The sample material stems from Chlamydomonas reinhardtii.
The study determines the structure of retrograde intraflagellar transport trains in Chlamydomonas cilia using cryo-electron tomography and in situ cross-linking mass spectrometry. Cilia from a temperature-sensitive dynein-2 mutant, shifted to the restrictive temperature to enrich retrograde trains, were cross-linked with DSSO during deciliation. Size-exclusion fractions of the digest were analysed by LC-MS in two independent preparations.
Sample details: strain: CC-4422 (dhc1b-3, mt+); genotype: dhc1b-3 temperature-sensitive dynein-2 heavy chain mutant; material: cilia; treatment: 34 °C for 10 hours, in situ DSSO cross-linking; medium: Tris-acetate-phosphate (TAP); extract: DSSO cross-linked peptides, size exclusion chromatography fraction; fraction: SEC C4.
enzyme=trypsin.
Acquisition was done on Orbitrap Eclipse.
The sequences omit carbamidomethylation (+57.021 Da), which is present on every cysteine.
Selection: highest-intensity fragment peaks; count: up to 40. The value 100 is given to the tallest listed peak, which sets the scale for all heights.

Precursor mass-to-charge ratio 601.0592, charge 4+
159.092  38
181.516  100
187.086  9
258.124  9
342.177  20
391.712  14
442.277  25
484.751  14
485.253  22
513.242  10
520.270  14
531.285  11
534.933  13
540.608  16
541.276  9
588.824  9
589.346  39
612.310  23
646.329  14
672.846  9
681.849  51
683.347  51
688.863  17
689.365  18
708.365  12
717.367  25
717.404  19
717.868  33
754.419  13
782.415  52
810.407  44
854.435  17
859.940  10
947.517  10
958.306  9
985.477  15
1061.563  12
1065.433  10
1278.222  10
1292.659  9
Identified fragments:
1061.563 y9
531.285 y9++
646.329 y11++
681.849 y12++
717.367 y13++
810.407 y14++
540.608 y14+++
859.940 y15++
513.242 b5
612.310 b6
683.347 b7
342.177 b7++
782.415 b8
391.712 b8++
484.751 b9++
520.270 b10++
672.846 y12-H2O++
708.365 y13-H2O++
754.419 a8
258.124 int. WA
159.092 imm W
717.868 y13++ 13C
Proposed peptides:
1) RPGDSVAVWAATETAEEKLGWK: 0.90
Theoretical neutral mass: 2400.2074 Da; Matched intensity: 58%; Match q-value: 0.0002; Precursor neutral mass: 2400.208 Da
Further peaks fit a co-eluting peptide: IVGQNEGGVMVQFGPLR/3 at m/z 600.99, with y4 442.277, y5 589.346, y6 717.404, b9 854.435, y8 947.517, b10 985.477